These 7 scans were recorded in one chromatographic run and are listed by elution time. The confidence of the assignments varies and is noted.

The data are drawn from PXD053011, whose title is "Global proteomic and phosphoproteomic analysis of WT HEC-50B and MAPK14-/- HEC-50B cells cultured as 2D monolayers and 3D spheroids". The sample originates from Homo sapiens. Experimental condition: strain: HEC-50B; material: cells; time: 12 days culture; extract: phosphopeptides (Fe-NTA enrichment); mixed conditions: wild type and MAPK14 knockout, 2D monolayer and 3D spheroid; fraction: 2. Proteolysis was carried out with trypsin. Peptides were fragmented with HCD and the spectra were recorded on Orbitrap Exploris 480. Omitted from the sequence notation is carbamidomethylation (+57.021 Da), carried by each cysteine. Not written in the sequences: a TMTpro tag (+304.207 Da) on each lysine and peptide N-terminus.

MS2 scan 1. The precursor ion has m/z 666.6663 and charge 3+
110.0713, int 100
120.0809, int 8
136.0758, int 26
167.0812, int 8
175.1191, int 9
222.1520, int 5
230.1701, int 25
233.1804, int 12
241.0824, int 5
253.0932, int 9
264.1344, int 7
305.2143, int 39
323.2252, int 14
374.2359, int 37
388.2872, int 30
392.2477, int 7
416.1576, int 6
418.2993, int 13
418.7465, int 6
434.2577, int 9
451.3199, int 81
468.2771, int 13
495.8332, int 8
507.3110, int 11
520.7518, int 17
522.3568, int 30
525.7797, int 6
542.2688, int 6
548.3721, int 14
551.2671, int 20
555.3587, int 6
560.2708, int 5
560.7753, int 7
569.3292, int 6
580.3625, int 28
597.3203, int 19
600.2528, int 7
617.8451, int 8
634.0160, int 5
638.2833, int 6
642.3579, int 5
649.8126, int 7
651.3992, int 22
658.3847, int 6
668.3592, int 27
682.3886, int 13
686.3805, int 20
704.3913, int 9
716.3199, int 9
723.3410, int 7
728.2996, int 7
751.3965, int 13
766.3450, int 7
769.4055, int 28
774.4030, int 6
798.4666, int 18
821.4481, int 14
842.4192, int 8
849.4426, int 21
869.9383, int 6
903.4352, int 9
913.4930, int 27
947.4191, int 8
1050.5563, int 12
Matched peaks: 451.3199: y1 +K; 580.3625: y2 +E; 651.3992: y3 +A; 798.4666: y4 +F; 913.4930: y5 +D; 1050.5563: y6 +H; 525.7797: y6^2+; 947.4191: b5; 600.2528: b7^2+ +HD; 638.2833: b3-18; 686.3805: b4-98; 766.3450: b4-18; 849.4426: b5-98; 551.2671: b7-98^2+; 253.0932: int(HD); 416.1576: int(YHD); 728.2996: int(PSQYHD); 110.0713: immonium H; 120.0809: immonium F; 136.0758: immonium Y; 305.2143: whole tag
Peptide: S[Phospho]PSQYHDFAEK picked at isotope +1 (confidence 0.85)

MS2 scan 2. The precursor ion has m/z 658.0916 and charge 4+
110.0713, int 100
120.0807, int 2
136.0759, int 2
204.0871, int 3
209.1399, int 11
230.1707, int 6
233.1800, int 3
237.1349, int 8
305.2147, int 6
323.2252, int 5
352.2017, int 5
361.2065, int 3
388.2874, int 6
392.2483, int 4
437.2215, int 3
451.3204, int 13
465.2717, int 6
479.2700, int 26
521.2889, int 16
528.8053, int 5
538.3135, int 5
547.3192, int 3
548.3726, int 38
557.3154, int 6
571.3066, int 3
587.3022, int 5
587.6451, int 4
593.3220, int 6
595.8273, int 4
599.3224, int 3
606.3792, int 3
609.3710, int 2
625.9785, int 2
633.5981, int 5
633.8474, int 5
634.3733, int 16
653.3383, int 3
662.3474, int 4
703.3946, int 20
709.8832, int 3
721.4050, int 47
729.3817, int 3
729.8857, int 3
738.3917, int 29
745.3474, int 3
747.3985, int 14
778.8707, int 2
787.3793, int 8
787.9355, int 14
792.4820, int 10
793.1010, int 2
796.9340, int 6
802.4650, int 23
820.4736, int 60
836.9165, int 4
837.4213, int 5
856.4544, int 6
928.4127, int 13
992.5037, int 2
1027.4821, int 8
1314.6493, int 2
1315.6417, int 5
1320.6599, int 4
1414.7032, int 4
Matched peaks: 451.3204: y1 +K; 548.3726: y2 +P; 587.3022: y7^2+; 787.3793: y11^2+; 836.9165: y12^2+ +V; 392.2483: b1 +S; 521.2889: b2 +E; 634.3733: b3 +I; 721.4050: b4 +S; 820.4736: b5 +V; 479.2700: b6^2+ +H; 528.8053: b7^2+ +V; 557.3154: b8^2+ +G; 538.3135: y7-98^2+; 595.8273: y8-98^2+; 653.3383: y9-98^2+; 709.8832: y10-98^2+; 738.3917: y11-98^2+; 778.8707: y11-17^2+; 856.4544: y13-98^2+; 703.3946: b4-18; 802.4650: b5-18; 992.5037: b16-98^2+; 606.3792: a3; 792.4820: a5; 633.5981: p-98^4+; 209.1399: int(VH-28); 237.1349: int(VH); 110.0713: immonium H; 305.2147: whole tag; 633.8474: p-98^4+ M+1; 837.4213: y12^2+ M+1
Peptide: SEISVHVGIDDTSRNS[Phospho]PK (confidence 0.75); alternatively SEISVHVGIDDTS[Phospho]RNSPK (confidence 0.15); alternatively SEISVHVGIDDT[Phospho]SRNSPK (confidence 0.05)

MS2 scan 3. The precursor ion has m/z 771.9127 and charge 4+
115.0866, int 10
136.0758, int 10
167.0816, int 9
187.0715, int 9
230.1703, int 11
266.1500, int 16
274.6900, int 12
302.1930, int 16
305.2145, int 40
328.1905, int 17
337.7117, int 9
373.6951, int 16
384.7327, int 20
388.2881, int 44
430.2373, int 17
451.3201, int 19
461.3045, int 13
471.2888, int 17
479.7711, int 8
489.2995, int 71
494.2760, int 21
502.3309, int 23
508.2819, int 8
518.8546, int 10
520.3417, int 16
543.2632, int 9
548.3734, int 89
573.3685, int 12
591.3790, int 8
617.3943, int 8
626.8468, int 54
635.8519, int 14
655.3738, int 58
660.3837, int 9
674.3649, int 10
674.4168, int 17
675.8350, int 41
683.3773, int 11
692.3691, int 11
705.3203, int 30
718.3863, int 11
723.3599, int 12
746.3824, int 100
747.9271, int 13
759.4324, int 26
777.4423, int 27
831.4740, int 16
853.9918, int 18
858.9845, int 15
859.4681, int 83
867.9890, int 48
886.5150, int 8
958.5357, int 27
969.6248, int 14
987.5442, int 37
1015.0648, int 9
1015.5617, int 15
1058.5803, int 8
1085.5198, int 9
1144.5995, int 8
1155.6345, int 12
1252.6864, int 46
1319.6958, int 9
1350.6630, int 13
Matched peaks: 451.3201: y1 +K; 548.3734: y2 +P; 274.6900: y2^2+; 1085.5198: y7; 543.2632: y7^2+; 1350.6630: y10 +PPA; 675.8350: y10^2+; 489.2995: b2 +PS; 746.3824: b4 +PC; 859.4681: b5 +L; 958.5357: b6 +V; 1015.5617: b7 +G; 1144.5995: b8 +E; 867.9890: b11^2+ +ASK; 617.3943: y3-98; 674.4168: y4-98; 337.7117: y4-98^2+; 987.5442: y7-98; 494.2760: y7-98^2+; 1058.5803: y8-98; 1155.6345: y9-98; 1252.6864: y10-98; 626.8468: y10-98^2+; 886.5150: y12-98^2+; 1015.0648: y15-98^2+; 471.2888: b2-18; 858.9845: b11-18^2+; 461.3045: a2; 718.3863: a4; 831.4740: a5; 187.0715: int(GE); 266.1500: int(PPA); 502.3309: int(SK-18); 520.3417: int(SK); 573.3685: int(ASK-18); 591.3790: int(ASK); 305.2145: whole tag
Peptide: PSPCLVGEASKPPAPSEGS[Phospho]PK (confidence 0.99)

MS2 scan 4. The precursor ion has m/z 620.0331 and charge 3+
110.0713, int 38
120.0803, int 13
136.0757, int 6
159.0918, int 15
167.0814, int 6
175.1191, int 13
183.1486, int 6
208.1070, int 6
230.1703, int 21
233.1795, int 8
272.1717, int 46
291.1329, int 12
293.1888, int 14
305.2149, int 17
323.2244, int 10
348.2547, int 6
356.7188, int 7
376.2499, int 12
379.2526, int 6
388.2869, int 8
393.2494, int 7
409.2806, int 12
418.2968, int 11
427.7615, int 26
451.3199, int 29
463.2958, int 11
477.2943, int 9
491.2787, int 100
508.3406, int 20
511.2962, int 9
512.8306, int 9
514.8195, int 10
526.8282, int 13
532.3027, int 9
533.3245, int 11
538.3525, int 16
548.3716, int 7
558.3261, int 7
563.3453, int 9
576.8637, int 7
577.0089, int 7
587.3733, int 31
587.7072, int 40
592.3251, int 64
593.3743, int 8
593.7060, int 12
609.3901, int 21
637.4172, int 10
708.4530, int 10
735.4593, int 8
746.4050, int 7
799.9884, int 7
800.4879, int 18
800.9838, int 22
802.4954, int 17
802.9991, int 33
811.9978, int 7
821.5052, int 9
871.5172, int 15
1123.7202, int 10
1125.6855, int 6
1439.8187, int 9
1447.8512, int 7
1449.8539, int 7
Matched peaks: 451.3199: y1 +K; 508.3406: y2 +G; 609.3901: y3 +T; 708.4530: y4 +V; 1439.8187: y10; 393.2494: b4^2+; 593.3743: y9-98^2+; 558.3261: b2-17; 427.7615: b5-98^2+; 477.2943: b6-98^2+; 526.8282: b7-98^2+; 587.3733: p-98^3+; 305.2149: whole tag; 587.7072: p-98^3+ M+1
Peptide: NRPLS[Phospho]VVVTGK (confidence 0.99)

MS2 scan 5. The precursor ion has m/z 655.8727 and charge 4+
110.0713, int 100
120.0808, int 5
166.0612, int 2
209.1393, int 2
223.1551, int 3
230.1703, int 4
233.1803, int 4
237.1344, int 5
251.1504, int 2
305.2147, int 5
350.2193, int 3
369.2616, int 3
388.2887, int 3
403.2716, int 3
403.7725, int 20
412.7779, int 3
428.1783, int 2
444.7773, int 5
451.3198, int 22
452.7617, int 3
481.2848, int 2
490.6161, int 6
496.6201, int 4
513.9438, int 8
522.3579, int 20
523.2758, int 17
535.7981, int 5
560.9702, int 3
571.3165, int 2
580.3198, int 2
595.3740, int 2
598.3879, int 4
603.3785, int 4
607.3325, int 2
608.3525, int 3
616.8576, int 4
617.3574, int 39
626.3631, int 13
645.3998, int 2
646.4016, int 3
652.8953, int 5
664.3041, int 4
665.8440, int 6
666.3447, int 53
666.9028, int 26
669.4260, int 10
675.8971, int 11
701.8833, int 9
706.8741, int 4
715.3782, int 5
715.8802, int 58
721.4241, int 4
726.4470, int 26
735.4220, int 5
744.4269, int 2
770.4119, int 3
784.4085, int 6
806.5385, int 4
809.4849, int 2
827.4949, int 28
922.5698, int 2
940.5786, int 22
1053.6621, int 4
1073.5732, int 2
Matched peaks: 451.3198: y1 +K; 522.3579: y2 +A; 669.4260: y3 +F; 726.4470: y4 +G; 827.4949: y5 +T; 940.5786: y6 +L; 1053.6621: y7 +I; 645.3998: y9^2+ +VH; 369.2616: b1^2+ +K; 452.7617: b2^2+ +S[Phospho]; 580.3198: b5^2+ +PSA; 666.3447: b7^2+ +GD; 715.8802: b8^2+ +V; 784.4085: b9^2+ +H; 523.2758: b9^3+; 560.9702: b10^3+ +I; 809.4849: y5-18; 922.5698: y6-18; 806.5385: b2-98; 403.7725: b2-98^2+; 535.7981: b4-18^2+; 571.3165: b5-18^2+; 617.3574: b7-98^2+; 706.8741: b8-18^2+; 735.4220: b9-98^2+; 209.1393: int(VH-28); 223.1551: int(HI-28); 237.1344: int(VH); 251.1504: int(HI); 350.2193: int(VHI); 428.1783: int(PSAGD); 110.0713: immonium H; 120.0808: immonium F; 305.2147: whole tag
Peptide: KS[Phospho]PSAGDVHILTGFAK (confidence 0.98)

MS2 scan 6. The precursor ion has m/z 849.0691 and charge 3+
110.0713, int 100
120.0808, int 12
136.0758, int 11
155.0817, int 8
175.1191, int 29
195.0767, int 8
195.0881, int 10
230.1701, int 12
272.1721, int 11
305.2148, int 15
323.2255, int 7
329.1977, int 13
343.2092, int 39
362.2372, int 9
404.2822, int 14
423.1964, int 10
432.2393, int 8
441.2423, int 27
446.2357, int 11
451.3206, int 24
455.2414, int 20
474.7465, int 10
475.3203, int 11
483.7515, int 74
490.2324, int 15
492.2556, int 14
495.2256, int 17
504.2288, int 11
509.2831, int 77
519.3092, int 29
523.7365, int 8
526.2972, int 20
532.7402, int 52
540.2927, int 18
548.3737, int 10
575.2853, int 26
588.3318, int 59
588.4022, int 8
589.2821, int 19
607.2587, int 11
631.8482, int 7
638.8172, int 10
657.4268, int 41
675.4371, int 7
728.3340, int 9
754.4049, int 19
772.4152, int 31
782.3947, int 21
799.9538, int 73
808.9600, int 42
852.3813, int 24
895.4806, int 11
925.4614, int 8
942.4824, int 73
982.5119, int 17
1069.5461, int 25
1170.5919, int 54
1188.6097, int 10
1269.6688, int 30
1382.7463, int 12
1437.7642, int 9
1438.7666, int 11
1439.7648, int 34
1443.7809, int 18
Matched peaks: 175.1191: y1 +R; 343.2092: y3 +PA; 607.2587: y5 +PS[Phospho]; 404.2822: b1 +V; 519.3092: b2 +D; 504.2288: b6^2+; 532.7402: b7^2+ +G; 589.2821: b8^2+ +L; 638.8172: b9^2+ +V; 509.2831: y5-98; 782.3947: y7-98; 895.4806: y8-98; 982.5119: y9-98; 1069.5461: y10-98; 1170.5919: y11-98; 1269.6688: y12-98; 1382.7463: y13-98; 1439.7648: y14-98; 588.3318: b3-98; 772.4152: b5-98; 852.3813: b5-18; 455.2414: b6-98^2+; 495.2256: b6-18^2+; 483.7515: b7-98^2+; 523.7365: b7-18^2+; 540.2927: b8-98^2+; 195.0881: int(HG); 492.2556: int(PSHGL); 110.0713: immonium H; 305.2148: whole tag
Peptide: VDS[Phospho]PSHGLVTSSLCIPS[Phospho]PAR picked at isotope +1 (confidence 0.98)

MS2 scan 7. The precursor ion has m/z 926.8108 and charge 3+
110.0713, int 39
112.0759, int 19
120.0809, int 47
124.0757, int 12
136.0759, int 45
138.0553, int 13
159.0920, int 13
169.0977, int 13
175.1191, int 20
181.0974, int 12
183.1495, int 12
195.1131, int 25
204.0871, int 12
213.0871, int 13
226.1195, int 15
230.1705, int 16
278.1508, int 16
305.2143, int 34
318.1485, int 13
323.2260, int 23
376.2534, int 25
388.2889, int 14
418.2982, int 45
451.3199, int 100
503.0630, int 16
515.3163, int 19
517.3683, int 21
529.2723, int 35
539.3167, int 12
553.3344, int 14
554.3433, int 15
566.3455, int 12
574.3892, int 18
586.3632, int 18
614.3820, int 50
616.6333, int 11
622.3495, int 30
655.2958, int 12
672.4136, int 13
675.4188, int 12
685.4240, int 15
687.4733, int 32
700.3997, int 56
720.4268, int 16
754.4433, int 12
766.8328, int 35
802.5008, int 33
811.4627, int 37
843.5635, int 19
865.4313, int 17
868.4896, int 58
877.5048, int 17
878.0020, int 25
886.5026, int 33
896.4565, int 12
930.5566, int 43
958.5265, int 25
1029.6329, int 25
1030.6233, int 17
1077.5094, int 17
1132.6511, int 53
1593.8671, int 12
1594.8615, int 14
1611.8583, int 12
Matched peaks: 451.3199: y1 +K; 614.3820: y2 +Y; 685.4240: y3 +A; 418.2982: b1 +I; 517.3683: b2 +V; 574.3892: b3 +G; 687.4733: b4 +L; 802.5008: b5 +D; 930.5566: b6 +Q; 1029.6329: b7 +V; 754.4433: y4-98; 811.4627: y5-98; 958.5265: y6-98; 120.0809: immonium F; 136.0759: immonium Y; 305.2143: whole tag
Peptide: IVGLDQVTGMTETAFGS[Phospho]AYK picked at isotope +2 (confidence 0.99)